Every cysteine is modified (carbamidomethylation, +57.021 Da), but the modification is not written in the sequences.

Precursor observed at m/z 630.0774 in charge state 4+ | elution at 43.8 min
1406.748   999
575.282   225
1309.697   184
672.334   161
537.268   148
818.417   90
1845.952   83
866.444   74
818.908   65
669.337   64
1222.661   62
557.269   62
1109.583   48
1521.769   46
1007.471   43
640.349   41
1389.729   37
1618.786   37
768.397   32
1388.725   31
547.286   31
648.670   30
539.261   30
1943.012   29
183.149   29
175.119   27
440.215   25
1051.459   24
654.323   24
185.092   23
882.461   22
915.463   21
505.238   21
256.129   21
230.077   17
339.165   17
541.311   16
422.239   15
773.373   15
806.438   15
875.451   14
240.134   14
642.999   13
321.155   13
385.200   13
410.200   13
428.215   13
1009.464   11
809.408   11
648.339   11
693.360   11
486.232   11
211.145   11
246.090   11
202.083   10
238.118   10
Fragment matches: 175.119 [y1] | 183.149 [int(PI-CO)] | 185.092 [int(PS)] | 202.083 [int(ND-CO)] | 211.145 [int(PI)] | 230.077 [int(ND)] | 238.118 [int(PAS-H2O)] | 240.134 [b3] | 256.129 [int(PAS)] | 385.200 [y6^2] | 410.200 [b5-H2O] | 422.239 [int(PPIN)] | 428.215 [b5] | 440.215 [int(PIND)] | 537.268 [int(PPIND)] | 541.311 [int(PSLSR)] | 547.286 [a6] | 557.269 [b6-H2O] | 575.282 [b6] | 640.349 [y5] | 648.339 [y17^3] | 654.323 [b7-H2O] | 672.334 [b7] | 809.408 [y14-H2O^2] | 818.417 [y14^2] | 866.444 [y7] | 882.461 [b9] | 1109.583 [y9] | 1222.661 [y10] | 1309.697 [y11] | 1388.725 [y12-H2O] | 1389.729 [y12-NH3] | 1406.748 [y12] | 1521.769 [y13] | 1618.786 [y14-NH3] | 1845.952 [y16] | 1943.012 [y17]
Best hit: APASTFPPINDPSLSRPEHTNIR, almost certain
Modifications: none
Theoretical neutral mass: 2516.2772 Da
Precursor error: +1.3 ppm
Explained intensity: 85%
Cleavages seen: 14 of 22
Protein match: SRP54-type proteins GTP-binding domain-containing protein (SMACR_09270, A0A8S8ZII5)
Location: 162-184
Order not shown by the fragments: A1-A3, S4-T5, P8-I9, S15-R16, H19-I22

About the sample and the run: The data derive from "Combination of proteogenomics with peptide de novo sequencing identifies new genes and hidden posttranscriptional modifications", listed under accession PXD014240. Source organism: Sordaria macrospora. Sample conditions: strain: R19027 (wild type); genotype: wild type; genome: PRJNA391581; material: mycelium; time: 7 days; medium: BMM liquid medium; method: trypsin digestion, pH 8. Cleavage enzyme: trypsin.